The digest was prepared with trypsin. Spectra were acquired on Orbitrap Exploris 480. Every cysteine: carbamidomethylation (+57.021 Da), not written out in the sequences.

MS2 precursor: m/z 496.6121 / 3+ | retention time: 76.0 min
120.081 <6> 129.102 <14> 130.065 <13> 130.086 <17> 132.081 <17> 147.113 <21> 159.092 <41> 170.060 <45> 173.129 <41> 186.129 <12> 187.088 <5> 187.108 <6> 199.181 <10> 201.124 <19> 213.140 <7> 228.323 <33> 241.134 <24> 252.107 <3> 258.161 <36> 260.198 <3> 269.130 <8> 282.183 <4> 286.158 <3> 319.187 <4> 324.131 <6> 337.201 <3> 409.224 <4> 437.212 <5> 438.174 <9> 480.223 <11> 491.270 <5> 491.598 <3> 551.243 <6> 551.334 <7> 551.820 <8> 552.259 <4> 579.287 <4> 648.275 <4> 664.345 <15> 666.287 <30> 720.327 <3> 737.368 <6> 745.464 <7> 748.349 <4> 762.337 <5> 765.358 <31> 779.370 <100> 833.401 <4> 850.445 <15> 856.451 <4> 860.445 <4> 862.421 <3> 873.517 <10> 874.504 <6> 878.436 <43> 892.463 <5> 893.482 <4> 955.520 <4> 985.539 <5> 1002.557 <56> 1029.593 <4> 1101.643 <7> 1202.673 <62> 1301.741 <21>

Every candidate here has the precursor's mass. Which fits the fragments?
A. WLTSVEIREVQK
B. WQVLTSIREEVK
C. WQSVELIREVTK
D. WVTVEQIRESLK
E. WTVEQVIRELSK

D, peptide WVTVEQIRESLK.

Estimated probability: 99%
Identified fragments: 147.113 y(1) +K | 260.198 y(2) +L | 745.464 y(6) | 873.517 y(7) +Q | 1002.557 y(8) +E | 1101.643 y(9) +V | 1202.673 y(10) +T | 1301.741 y(11) +V | 286.158 b(2) +WV | 856.451 b(7) | 129.102 y(1)-H2O | 130.086 y(1)-NH3 | 985.539 y(8)-NH3 | 258.161 a(2) | 159.092 imm. W